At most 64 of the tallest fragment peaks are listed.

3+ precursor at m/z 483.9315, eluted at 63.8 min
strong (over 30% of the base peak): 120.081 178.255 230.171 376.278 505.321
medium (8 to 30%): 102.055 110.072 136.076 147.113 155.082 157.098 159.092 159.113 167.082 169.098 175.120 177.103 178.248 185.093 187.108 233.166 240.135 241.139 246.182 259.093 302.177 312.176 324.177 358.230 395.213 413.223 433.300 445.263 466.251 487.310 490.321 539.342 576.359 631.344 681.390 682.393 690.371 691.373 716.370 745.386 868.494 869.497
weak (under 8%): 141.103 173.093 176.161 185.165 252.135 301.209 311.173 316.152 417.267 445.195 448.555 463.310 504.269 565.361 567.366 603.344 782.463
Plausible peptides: {"[+229.1629]-QSWNEAEK[+229.1629]": "99%"}
Elemental formula: C58[13C]8H102N14[15N]2O20; Theoretical neutral mass: 1448.7665 Da; Error: +4.2 ppm; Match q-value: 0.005; Organism: Desulfitobacterium hafniense
Ion assignments: 376.278 y_1; 505.321 y_2; 576.359 y_3; 358.230 b_1; 445.263 b_2; 631.344 b_3; 745.386 b_4; 487.310 y_2-H2O; 417.267 a_2; 603.344 a_3; 102.055 imm(E); 159.092 imm(W); 230.171 tag ion

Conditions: Species sampled: Desulfitobacterium hafniense DCB-2. Conditions of this sample: strain: DCB-2; material: cells; extract: OFF-Gel peptide fraction; fraction: 02. Protease: trypsin. The mass spectrometer used was Orbitrap Fusion Lumos, with HCD as the fragmentation method.